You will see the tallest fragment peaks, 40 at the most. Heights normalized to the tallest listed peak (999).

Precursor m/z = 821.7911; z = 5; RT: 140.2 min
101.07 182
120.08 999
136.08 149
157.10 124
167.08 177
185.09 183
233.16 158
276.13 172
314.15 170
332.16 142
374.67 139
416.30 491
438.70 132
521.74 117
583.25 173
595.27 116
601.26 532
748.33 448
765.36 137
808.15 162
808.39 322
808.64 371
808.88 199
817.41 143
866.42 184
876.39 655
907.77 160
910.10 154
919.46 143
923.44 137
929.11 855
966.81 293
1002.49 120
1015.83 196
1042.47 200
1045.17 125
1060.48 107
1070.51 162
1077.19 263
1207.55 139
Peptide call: C(+57.02)PETLFQPSFIGMESAGIHETTYNSIM(+15.99)KC(+57.02)DIDIRK, leaning, 75% / C(+57.02)PETLFQPSFIGM(+15.99)ESAGIHETTYNSIMKC(+57.02)DIDIRK, doubtful, 10%
Measured neutral mass: 4103.919 Da
Marked peaks (top candidate):
101.07 182 imm(Q)
120.08 999 imm(F)
136.08 149 imm(Y)
157.10 124 PS-CO internal
167.08 177 PS-H2O internal
185.09 183 PS internal
233.16 158 ?
276.13 172 FQ internal
314.15 170 PSF-H2O internal
332.16 142 PSF internal
374.67 139 ?
416.30 491 y3
438.70 132 ?
521.74 117 ?
583.25 173 b5-H2O
595.27 116 ?
601.26 532 b5
748.33 448 b6
765.36 137 ?
808.15 162 ?
808.39 322 ?
808.64 371 ?
808.88 199 ?
817.41 143 ?
866.42 184 y22+++
876.39 655 b7
907.77 160 ?
910.10 154 y23+++
919.46 143 y7
923.44 137 ?
929.11 855 y24+++
966.81 293 y25+++
1002.49 120 ?
1015.83 196 y26+++
1042.47 200 b9-H2O
1045.17 125 ?
1060.48 107 b9
1070.51 162 y17++
1077.19 263 y28+++
1207.55 139 b10

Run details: The material is from Homo sapiens. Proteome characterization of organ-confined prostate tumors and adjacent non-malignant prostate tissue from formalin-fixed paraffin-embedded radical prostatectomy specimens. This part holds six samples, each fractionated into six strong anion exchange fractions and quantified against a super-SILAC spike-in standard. The sample: material: prostate tissue, FFPE radical prostatectomy; extract: whole cell protein extract, FASP digest; method: super-SILAC spike-in, SAX fractionation, Q Exactive. Proteolysis was carried out with trypsin. MS/MS fragmentation: HCD.